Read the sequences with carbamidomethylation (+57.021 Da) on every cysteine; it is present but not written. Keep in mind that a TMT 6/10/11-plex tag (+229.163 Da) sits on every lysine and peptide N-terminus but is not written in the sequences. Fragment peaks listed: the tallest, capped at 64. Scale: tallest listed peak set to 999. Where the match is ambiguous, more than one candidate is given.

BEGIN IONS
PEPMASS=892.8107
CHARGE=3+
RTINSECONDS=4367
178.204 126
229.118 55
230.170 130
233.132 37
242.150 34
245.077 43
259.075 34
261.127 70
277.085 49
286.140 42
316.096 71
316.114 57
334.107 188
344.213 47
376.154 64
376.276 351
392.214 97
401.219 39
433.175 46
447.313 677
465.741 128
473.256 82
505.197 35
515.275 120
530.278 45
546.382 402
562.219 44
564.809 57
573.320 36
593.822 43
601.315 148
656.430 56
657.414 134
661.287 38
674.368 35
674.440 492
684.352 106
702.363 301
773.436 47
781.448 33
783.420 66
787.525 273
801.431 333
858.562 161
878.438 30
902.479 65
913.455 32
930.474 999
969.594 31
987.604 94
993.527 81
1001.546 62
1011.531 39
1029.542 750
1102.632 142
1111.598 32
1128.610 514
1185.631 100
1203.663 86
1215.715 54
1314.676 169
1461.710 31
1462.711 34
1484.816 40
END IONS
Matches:
* NEGATVEVVGEM[+15.9949]LDEAIQVAK, high
Modifications: oxidation on M12
Theoretical neutral mass: 2675.4093 Da
Mass error: +0.3 ppm
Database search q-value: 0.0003
From protein: L-serine dehydratase/L-threonine deaminase (Sds, Q8VBT2)
Species: Mus musculus
Neutral mass: 2675.410 Da
Identified fragments:
| m/z | ion |
|---|---|
| 229.118 | VE internal |
| 230.170 | whole tag |
| 233.132 | M[+15.9949]L-CO internal |
| 242.150 | IQ internal |
| 245.077 | DE internal |
| 259.075 | EM[+15.9949]-H2O internal |
| 261.127 | M[+15.9949]L internal |
| 277.085 | EM[+15.9949] internal |
| 286.140 | VGE internal |
| 316.096 | GEM[+15.9949]-H2O internal |
| 316.114 | DEA internal |
| 334.107 | GEM[+15.9949] internal |
| 344.213 | b_1 |
| 376.154 | M[+15.9949]LD internal |
| 376.276 | y_1 |
| 433.175 | VGEM[+15.9949] internal |
| 447.313 | y_2 |
| 473.256 | b_2 |
| 505.197 | EM[+15.9949]LD internal |
| 530.278 | b_3 |
| 546.382 | y_3 |
| 573.320 | a_4 |
| 601.315 | b_4 |
| 656.430 | y_4-H2O |
| 657.414 | y_4-NH3 |
| 674.368 | a_5 |
| 674.440 | y_4 |
| 684.352 | b_5-H2O |
| 702.363 | b_5 |
| 773.436 | a_6 |
| 783.420 | b_6-H2O |
| 787.525 | y_5 |
| 801.431 | b_6 |
| 858.562 | y_6 |
| 902.479 | a_7 |
| 913.455 | b_7-NH3 |
| 930.474 | b_7 |
| 969.594 | y_7-H2O |
| 987.604 | y_7 |
| 1001.546 | a_8 |
| 1011.531 | b_8-H2O |
| 1029.542 | b_8 |
| 1102.632 | y_8 |
| 1128.610 | b_9 |
| 1185.631 | b_10 |
| 1215.715 | y_9 |
| 1314.676 | b_11 |
| 1461.710 | b_12 |
| 1462.711 | b_12 M+1 |
| 1484.816 | y_12-CH4SO |

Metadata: Sampled organism(s): Mus musculus. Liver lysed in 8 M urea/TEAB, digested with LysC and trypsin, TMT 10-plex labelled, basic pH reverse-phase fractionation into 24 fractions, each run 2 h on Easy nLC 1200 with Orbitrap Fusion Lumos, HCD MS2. enzyme=trypsin. Note that the data were acquired on Orbitrap Fusion Lumos with HCD fragmentation.